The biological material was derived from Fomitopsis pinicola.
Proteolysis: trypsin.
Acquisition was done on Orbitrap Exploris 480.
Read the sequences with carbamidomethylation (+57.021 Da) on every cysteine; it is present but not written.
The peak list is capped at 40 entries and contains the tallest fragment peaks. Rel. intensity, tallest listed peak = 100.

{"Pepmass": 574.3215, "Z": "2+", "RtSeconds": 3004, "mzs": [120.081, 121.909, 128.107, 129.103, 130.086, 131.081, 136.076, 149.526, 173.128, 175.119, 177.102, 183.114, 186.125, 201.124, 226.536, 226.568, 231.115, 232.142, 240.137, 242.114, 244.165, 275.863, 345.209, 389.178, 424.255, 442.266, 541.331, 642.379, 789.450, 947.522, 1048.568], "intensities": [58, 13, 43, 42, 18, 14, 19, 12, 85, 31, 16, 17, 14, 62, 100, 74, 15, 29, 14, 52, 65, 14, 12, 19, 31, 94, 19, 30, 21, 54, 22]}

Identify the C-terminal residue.
It is lysine (K).

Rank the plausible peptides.
VTGTFTVPTPK (confidence 99%)

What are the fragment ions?
442.266 = y4, 173.128 = a2, 244.165 = y2, 201.124 = b2, 120.081 = Imm-F, 947.522 = y9, 129.103 = y1-H2O, 424.255 = y4-H2O, 642.379 = y6, 1048.568 = y10, 789.450 = y7, 541.331 = y5, 130.086 = y1-NH3, 183.114 = b2-H2O, 240.137 = b3-H2O, 345.209 = y3

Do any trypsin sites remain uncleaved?
There are none.

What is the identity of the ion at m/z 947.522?
The ion y9 gives the peak at m/z 947.522; it corresponds to the last 9 residues (GTFTVPTPK), charge 1+.

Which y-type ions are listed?
y2, y3, y4, y5, y6, y7, y9 and y10.